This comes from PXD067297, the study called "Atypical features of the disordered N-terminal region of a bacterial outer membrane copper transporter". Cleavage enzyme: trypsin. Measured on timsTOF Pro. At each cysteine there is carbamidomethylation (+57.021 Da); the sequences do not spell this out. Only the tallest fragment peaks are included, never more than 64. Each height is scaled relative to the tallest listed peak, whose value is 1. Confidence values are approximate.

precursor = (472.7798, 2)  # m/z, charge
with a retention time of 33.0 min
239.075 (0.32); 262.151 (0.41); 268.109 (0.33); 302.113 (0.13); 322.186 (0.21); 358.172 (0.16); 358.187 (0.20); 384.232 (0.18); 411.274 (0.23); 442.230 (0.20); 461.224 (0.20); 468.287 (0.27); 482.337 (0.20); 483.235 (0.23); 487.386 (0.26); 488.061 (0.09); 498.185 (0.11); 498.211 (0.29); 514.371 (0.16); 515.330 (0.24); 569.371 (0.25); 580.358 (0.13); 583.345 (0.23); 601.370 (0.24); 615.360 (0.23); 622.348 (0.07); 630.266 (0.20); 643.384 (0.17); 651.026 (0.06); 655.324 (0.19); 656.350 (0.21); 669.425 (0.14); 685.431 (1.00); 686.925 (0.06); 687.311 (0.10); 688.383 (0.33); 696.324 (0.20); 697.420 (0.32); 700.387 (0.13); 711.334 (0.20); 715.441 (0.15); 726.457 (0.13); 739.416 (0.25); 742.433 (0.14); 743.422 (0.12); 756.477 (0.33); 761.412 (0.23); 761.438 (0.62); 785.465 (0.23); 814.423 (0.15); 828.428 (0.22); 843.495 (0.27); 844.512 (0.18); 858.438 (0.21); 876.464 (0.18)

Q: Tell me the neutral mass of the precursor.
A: 943.545 Da, obtained as 2 × (m/z − 1.00728).

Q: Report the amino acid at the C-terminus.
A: Leucine or isoleucine (L/I).

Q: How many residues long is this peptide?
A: It has 9 residues.

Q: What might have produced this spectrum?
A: TSAGNLRIL (99%)

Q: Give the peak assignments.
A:
y4: 514.371
y6: 685.431
b7: 700.387
y7: 756.477
y8: 843.495

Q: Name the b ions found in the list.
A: b7.

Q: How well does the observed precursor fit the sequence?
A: Theoretical m/z 472.7798; mass error 0.0 ppm.